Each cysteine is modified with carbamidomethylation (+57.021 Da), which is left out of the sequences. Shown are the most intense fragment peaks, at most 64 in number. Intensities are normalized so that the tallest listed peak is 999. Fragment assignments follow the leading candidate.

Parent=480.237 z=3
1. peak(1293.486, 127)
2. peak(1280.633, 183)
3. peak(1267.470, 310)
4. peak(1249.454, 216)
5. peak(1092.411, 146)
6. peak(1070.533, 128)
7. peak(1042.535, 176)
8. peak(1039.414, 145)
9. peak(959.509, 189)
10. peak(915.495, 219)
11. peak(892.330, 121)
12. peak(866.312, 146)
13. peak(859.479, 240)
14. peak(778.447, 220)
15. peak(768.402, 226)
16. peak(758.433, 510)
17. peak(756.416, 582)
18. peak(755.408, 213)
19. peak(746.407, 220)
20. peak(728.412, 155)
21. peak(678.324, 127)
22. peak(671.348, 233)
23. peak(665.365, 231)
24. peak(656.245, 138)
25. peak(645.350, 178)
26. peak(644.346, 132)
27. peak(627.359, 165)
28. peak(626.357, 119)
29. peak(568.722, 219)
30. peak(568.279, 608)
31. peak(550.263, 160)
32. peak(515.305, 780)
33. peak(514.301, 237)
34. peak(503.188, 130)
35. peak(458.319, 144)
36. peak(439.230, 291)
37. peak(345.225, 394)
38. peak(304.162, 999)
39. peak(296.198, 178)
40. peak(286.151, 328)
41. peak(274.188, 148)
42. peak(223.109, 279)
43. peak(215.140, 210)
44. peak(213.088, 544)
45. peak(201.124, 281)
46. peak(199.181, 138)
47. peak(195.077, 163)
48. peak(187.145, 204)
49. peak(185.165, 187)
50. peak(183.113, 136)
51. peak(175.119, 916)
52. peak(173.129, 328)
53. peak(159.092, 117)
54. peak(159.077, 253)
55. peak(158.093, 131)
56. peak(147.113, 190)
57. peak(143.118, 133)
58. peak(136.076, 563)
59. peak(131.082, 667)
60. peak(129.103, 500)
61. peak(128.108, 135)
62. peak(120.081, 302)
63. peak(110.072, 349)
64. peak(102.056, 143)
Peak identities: 131.082 a2, 136.076 immonium Y, 129.103 y1-H2O, 110.072 immonium H, 120.081 immonium F, 159.077 b2, 665.365 y6, 778.447 y7, 147.113 y1, 1280.633 y11
Sequences that fit:
1. SADSYHLFINGSK, favoured
Precursor neutral mass: 1437.689 Da

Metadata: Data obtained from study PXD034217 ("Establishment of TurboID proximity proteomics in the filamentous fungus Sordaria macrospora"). Material from Sordaria macrospora was analysed. Experimental condition: material: mycelium; medium: Sordaria Westergaard's medium with 50 nM biotin and 40 mg/L arginine; time: 4 days growth; treatment: biotin boost 10 µM, 30 min; extract: biotin affinity purification (Strep-Tactin). Digestion protease: trypsin. The experiment used Q Exactive HF as its mass spectrometer. Note that fragments of known charge are reported as if singly charged.